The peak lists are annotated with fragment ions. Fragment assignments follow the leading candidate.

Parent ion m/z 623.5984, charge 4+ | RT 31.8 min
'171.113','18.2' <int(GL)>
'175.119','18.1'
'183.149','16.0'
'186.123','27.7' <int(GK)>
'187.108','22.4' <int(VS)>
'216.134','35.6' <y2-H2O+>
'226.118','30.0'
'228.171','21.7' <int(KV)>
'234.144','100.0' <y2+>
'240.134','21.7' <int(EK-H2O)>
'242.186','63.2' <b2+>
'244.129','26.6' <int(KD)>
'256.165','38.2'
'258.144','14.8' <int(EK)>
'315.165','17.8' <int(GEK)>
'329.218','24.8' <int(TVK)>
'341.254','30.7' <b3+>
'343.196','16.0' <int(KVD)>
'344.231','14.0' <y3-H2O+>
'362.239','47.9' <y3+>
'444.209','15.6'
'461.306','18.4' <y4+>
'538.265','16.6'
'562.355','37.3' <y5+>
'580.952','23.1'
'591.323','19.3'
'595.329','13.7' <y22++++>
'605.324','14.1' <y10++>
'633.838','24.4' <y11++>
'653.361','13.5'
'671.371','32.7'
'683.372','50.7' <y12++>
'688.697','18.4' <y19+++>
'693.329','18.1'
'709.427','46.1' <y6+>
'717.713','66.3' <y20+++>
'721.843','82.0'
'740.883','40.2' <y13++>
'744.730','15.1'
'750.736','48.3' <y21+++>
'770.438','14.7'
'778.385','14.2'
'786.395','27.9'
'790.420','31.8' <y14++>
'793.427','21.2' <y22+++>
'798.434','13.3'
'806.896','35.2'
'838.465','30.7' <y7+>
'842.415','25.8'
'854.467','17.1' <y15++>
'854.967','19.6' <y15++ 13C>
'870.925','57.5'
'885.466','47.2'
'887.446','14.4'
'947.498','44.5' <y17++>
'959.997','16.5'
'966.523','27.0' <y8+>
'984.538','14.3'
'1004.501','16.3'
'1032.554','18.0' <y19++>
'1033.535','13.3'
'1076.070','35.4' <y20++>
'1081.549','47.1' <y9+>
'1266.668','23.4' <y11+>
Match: IKVSGLGEKVDVGKDQEFTVKSK
Est. probability: 0.99
Next best: nothing close
PTMs: none
Calculated monoisotopic mass: 2490.3694 Da
Cleavages seen: 19 of 22
Protein match: Filamin-A (FLNA, P21333)
Location: 974-996
Measured neutral mass: 2490.364 Da

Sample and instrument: Source organism: Homo sapiens. Conditions of this sample: clinical group: rheumatoid arthritis; material: CD14+ monocytes; method: LC-MS/MS Q Exactive. Protease for the digest: trypsin. Peptides were fragmented with HCD.